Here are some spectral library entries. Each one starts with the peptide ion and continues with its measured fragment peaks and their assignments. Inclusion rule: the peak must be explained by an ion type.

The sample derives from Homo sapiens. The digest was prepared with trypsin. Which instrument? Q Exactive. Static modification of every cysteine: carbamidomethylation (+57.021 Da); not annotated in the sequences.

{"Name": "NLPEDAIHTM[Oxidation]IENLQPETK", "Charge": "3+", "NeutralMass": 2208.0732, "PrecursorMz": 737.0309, "ions": [[199.107, 9, "int(PE-28)"], [200.139, 100, "a2"], [227.103, 13, "int(PE)"], [228.134, 17, "b2"], [230.150, 2, "y2-18"], [248.160, 19, "y2"], [328.150, 8, "int(PET)"], [342.130, 7, "int(PED)"], [413.165, 12, "int(PEDA)"], [456.247, 5, "y4-18"], [474.255, 67, "y4"], [526.251, 8, "int(PEDAI)"], [584.306, 5, "y5-18"], [585.292, 7, "y5-17"], [661.322, 15, "y17^3"], [663.308, 13, "int(PEDAIH)"], [690.828, 6, "b12^2"], [715.398, 4, "y6"], [720.351, 7, "y12-17^2"], [728.857, 6, "y12^2"], [820.918, 2, "y14^2"], [829.443, 8, "y7"], [878.434, 8, "y15^2"], [942.952, 6, "y16^2"], [958.481, 9, "y8"], [982.965, 7, "y17-17^2"], [991.479, 30, "b9"], [1316.641, 4, "b12-64"], [1380.648, 6, "b12"], [1456.709, 6, "y12"]]}
Probability: 98%

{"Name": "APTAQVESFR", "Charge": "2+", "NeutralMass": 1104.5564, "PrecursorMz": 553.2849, "ions": [[84.045, 48, "immonium E-18"], [101.071, 56, "immonium Q"], [102.055, 25, "immonium E"], [120.081, 90, "immonium F"], [141.102, 99, "a2"], [169.097, 86, "b2"], [175.119, 100, "y1"], [242.150, 19, "a3"], [252.135, 27, "b3-18"], [270.144, 45, "b3"], [409.221, 31, "y3"], [451.227, 25, "b5-18"], [517.766, 41, "y9^2"], [538.262, 32, "y4"], [637.328, 59, "y5"], [765.389, 47, "y6"], [836.426, 65, "y7"], [937.477, 64, "y8"]]}
Probability: 99%

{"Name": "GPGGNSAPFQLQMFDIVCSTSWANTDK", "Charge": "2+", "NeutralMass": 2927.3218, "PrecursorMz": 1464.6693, "ions": [[326.146, 24, "int(PGGN)"], [363.187, 24, "y3"], [366.140, 27, "b5-17"], [373.188, 37, "int(PFQ)"], [383.167, 17, "b5"], [453.172, 14, "b6-17"], [460.203, 15, "y4-17"], [470.198, 11, "b6"], [477.231, 48, "y4"], [486.273, 18, "int(PFQL)"], [513.241, 12, "a7"], [523.227, 33, "b7-18"], [524.211, 64, "b7-17"], [541.236, 29, "b7"], [548.268, 69, "y5"], [614.331, 23, "int(PFQLQ)"], [734.347, 46, "y6"], [745.372, 15, "int(PFQLQM)"], [821.377, 52, "y7"], [896.392, 14, "b10-17"], [913.404, 16, "b10"], [922.425, 28, "y8"], [991.453, 12, "y9-18"], [1008.482, 24, "y17^2"], [1009.464, 76, "y9"], [1026.498, 18, "b11"], [1152.454, 15, "y10-17"], [1154.547, 11, "b12"], [1169.491, 100, "y10"], [1268.560, 76, "y11"], [1285.590, 10, "b13"], [1381.644, 48, "y12"], [1456.158, 12, "prec-17^2"], [1496.675, 56, "y13"], [1547.712, 17, "b15"], [1643.741, 66, "y14"], [1759.816, 11, "b17"], [1774.789, 61, "y15"], [1884.811, 13, "y16-18"], [1885.823, 30, "y16-17"], [1902.848, 45, "y16"], [2015.932, 50, "y17"], [2126.947, 17, "y18-17"], [2143.987, 17, "y18"], [2371.047, 19, "y20-17"], [2388.070, 97, "y20"]]}
Probability: 99%